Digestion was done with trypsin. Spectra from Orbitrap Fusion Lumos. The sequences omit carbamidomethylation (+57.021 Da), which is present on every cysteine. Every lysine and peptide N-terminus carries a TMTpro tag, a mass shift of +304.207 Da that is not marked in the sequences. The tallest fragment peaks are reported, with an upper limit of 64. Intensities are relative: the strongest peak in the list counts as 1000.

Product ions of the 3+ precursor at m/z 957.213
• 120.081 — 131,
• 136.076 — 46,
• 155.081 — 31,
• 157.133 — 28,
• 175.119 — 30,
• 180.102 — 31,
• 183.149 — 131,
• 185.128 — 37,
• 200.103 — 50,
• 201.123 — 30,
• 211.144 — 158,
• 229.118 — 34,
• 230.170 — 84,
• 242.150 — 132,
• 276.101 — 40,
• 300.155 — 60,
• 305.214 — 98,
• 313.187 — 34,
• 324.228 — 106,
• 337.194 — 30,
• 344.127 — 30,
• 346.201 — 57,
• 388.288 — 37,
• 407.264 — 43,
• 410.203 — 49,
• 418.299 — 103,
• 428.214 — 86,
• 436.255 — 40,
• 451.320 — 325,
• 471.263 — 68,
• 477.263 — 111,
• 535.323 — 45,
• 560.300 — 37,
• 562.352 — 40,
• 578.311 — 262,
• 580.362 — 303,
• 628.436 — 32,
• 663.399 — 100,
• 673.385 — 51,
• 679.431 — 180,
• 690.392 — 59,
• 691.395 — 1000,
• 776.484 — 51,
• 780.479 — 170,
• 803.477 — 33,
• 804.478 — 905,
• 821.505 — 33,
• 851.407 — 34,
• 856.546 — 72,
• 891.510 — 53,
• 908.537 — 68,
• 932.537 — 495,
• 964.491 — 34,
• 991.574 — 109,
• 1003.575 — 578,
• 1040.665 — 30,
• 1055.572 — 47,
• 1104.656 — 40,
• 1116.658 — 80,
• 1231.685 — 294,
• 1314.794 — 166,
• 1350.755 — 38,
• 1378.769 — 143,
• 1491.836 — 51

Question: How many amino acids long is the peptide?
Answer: Residues: 20.

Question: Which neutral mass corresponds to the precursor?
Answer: Subtract 1.00728 from the m/z and multiply the result by 3: 2868.617 Da.

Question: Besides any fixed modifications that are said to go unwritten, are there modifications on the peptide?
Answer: Yes. To report: oxidation on M15.

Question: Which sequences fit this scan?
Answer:
1) GDTLLQALDFLPLLM[Oxidation]QTVEK (99%)

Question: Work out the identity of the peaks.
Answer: 451.320 = y1, 580.362 = y2, 679.431 = y3, 780.479 = y4, 908.537 = y5, 1055.572 = y6, 477.263 = b2, 578.311 = b3, 691.395 = b4, 804.478 = b5, 932.537 = b6, 1003.575 = b7, 1116.658 = b8, 1231.685 = b9, 1491.836 = b11, 562.352 = y2-H2O, 891.510 = y5-NH3, 991.574 = y6-CH4SO, 1104.656 = y7-CH4SO, 1314.794 = y9-CH4SO, 560.300 = b3-H2O, 673.385 = b4-H2O, 663.399 = a4, 776.484 = a5, 157.133 = int. AL-CO, 183.149 = int. LP-CO, 185.128 = int. AL, 200.103 = int. QA, 201.123 = int. TV, 211.144 = int. LP, 229.118 = int. LD, 242.150 = int. LQ, 276.101 = int. M[Oxidation]Q, 300.155 = int. ALD, 313.187 = int. LQA, 324.228 = int. LPL, 428.214 = int. QALD, 471.263 = int. PLLM[Oxidation], 120.081 = immonium F, 305.214 = cleaved tag

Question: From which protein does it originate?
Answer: Stalled ribosome sensor GCN1 (Gcn1, E9PVA8), residues 456 to 475.

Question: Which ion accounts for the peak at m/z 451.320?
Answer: Ion y1 is the peak at m/z 451.320: the last residue (K), charge 1+.